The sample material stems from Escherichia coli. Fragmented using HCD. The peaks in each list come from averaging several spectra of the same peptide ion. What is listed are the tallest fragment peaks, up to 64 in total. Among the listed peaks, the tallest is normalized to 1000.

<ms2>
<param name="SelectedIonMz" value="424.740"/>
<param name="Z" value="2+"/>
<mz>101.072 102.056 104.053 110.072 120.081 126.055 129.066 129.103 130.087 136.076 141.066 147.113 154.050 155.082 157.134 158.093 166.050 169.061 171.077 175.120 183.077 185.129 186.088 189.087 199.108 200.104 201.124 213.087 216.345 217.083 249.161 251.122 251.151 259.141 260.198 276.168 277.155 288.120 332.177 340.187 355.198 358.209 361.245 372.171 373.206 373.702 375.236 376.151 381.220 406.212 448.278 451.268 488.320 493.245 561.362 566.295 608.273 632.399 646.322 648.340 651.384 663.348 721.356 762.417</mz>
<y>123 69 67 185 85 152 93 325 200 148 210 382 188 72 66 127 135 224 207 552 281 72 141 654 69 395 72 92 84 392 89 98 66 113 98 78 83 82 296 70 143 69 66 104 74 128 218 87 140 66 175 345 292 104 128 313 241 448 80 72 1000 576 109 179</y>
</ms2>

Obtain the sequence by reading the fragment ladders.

For precursor m/z 424.740 and charge 2+: neutral mass 847.465 Da.

Starting from water plus a proton (19.018), the y series reads from the C-terminus:
y1 147.113: +128.095 = K
y2 260.198: +113.085 = L/I
y3 361.245: +101.047 = T
y4 448.278: +87.033 = S
y5 561.362: +113.084 = L/I
y6 632.399: +71.037 = A
Step from the final y ion to the whole peptide (MH+): 216.07 = a gap that fits C + L/I, or D + T, or E + S (order open)

Reading the b ions from the N-terminus, with a proton (1.007) as the start:
b2 217.083: +216.076 = a gap that fits C + L/I, or D + T, or E + S (order open)
b3 288.120: +71.037 = A

Combined: [gap 216.076]ALSTLK. These steps give only the mass of each gap. Read L as L or I.

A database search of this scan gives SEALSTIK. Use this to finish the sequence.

- SE: calculated 216.075, observed 216.076
Its calculated mass is 847.465 Da, and the precursor gives 847.465.

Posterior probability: 0.99
Explained peaks:
- a2, 189.087
- y6, 632.399
- b2, 217.083
- y1, 147.113
- y1-H2O, 129.103
- y1-NH3, 130.087
- y4, 448.278
- y5, 561.362
- y2, 260.198
- b3, 288.120
- int(ALST), 373.206
- immonium E, 102.056
- y3, 361.245